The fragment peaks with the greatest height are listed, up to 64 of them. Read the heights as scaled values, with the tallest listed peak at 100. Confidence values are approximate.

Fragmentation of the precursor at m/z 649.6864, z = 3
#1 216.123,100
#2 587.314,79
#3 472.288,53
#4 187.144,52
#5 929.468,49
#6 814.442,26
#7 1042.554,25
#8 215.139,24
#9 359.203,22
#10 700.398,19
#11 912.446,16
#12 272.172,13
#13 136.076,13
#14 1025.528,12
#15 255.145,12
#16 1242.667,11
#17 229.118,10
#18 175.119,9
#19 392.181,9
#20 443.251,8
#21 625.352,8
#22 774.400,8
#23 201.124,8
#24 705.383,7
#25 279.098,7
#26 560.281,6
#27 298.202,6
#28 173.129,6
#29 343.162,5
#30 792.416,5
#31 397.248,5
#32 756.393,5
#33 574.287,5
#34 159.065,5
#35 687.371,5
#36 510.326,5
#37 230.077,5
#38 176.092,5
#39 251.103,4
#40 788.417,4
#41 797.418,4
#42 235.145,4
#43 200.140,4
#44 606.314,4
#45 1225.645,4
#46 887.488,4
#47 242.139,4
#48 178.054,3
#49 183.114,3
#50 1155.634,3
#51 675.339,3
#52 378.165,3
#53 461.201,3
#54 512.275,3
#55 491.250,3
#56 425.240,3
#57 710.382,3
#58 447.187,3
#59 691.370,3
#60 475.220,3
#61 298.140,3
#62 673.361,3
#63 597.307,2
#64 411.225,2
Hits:
1. TLLDYVSILDNLDLSPR [99%]
Calculated mass: 1946.0361 Da; Matched intensity: 74%; Species: Saccharomyces cerevisiae
Ions assigned: y5 at 587.314, y4 at 472.288, a2 at 187.144, y8 at 929.468, y7 at 814.442, y9 at 1042.554, b2 at 215.139, y3 at 359.203, y6 at 700.398, y8-NH3 at 912.446, y2 at 272.172, Imm-Y at 136.076, y9-NH3 at 1025.528, y2-NH3 at 255.145, y11 at 1242.667, internal LD at 229.118, y1 at 175.119, internal LDY at 392.181, b4 at 443.251, b7-H2O at 774.400, internal SI at 201.124, b6 at 705.383, internal DY at 279.098, internal SI-CO at 173.129, internal LDN at 343.162, b7 at 792.416, b6-H2O at 687.371, internal DN at 230.077, internal DY-CO at 251.103, y7-NH3 at 797.418, b5 at 606.314, y11-NH3 at 1225.645, b8-H2O at 887.488, internal SI-H2O at 183.114, y10 at 1155.634, internal DYV at 378.165, internal LDYV at 491.250, b4-H2O at 425.240

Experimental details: The study covers Chlamydomonas reinhardtii and Saccharomyces cerevisiae. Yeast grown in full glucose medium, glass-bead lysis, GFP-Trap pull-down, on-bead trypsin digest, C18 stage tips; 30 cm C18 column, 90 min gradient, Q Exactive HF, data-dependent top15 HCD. Experimental condition: material: cell lysate; medium: full medium with 2% glucose; extract: GFP-Trap co-immunoprecipitation, on-bead tryptic digest. Proteins were cut into peptides with trypsin. Mass spectrometer used: Q Exactive HF. These are deconvoluted peaks, so an ion of higher charge, the precursor included, can appear at its 1+ m/z.